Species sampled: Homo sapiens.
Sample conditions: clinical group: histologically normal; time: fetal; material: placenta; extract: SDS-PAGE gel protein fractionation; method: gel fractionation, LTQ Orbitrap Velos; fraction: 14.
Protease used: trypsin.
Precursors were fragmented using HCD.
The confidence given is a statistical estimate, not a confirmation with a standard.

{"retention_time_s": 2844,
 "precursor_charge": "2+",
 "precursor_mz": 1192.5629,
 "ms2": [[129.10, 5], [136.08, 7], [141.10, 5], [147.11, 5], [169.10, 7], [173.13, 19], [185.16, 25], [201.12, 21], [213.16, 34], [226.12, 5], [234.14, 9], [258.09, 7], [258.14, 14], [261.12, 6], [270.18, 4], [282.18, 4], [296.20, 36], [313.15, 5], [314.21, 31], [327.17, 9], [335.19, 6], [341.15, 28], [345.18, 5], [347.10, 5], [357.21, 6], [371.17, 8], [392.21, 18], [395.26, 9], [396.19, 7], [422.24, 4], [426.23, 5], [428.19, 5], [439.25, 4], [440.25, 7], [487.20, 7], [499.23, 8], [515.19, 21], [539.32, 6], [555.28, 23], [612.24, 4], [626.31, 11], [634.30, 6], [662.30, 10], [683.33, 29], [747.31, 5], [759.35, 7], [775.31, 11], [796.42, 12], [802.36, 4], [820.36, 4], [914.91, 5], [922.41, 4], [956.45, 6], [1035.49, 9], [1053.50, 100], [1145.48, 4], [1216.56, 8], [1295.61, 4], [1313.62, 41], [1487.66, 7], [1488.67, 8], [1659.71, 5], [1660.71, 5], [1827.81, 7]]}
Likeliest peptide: (+43.01)-IVTVGSPAGDMPYPC(+57.02)LGAYGTSK (confidence 99%)
Calculated mass: 2383.1188 Da
Matched intensity: 51%
Backbone bonds with an ion: 13 of 22
Taxon: Homo sapiens
Measured neutral mass: 2383.111 Da
Order taken from the database: I1-T3, V4-M11
Assigned peaks:
- y_1, 147.11
- y_2, 234.14
- y_3, 335.19
- y_4, 392.21
- y_5, 555.28
- y_6, 626.31
- y_7, 683.33
- y_8, 796.42
- y_9, 956.45
- y_10, 1053.50
- y_11, 1216.56
- y_12, 1313.62
- b_3, 357.21
- y_10-H2O, 1035.49
- y_12-H2O, 1295.61
- a_1, 129.10
- int(PAG), 226.12
- int(TVG), 258.14
- int(GSPA), 313.15
- int(PAGD), 341.15
- int(TVGS), 345.18
- int(PC(+57.02)L), 371.17
- int(PC(+57.02)LG), 428.19
- int(PC(+57.02)LGA), 499.23
- int(PC(+57.02)LGAY), 662.30
- immonium Y, 136.08